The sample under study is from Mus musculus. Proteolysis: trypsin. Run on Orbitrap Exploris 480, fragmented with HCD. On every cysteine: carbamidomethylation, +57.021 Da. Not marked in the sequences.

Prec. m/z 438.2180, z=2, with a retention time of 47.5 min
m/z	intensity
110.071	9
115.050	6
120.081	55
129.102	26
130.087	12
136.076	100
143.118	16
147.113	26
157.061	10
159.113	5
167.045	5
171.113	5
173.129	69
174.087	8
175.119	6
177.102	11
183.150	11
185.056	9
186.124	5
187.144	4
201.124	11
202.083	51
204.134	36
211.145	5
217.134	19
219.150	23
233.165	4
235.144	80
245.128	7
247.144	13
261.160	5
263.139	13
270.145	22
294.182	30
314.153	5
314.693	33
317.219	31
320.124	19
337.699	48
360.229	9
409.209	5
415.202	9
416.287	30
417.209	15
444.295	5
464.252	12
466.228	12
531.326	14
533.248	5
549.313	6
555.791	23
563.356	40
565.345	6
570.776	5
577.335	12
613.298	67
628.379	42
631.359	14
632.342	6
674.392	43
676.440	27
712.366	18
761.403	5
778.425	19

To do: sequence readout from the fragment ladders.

With m/z 438.2180 and charge 2+, the precursor has a neutral mass of 874.421 Da.

y ladder as read from the C-terminus, with water plus a proton (19.018) as the base:
y1 147.113: +128.095 = K
y2 294.182: +147.069 = F
y3 409.209: +115.027 = D
y4 466.228: +57.019 = G
y5 613.298: +147.070 = F
y6 712.366: +99.068 = V
From the final y ion to the full peptide (MH+): 163.06 = Y

The peptide YVFGDFK is the match, with a theoretical mass of 874.423 Da.

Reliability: 99%
Peaks accounted for:
imm F 120.081
y1-H2O 129.102
y1-NH3 130.087
imm Y 136.076
y1 147.113
a2 235.144
b2-H2O 245.128
b2 263.139
y2 294.182
int FGD 320.124
y3 409.209
y4 466.228
y5 613.298
y6 712.366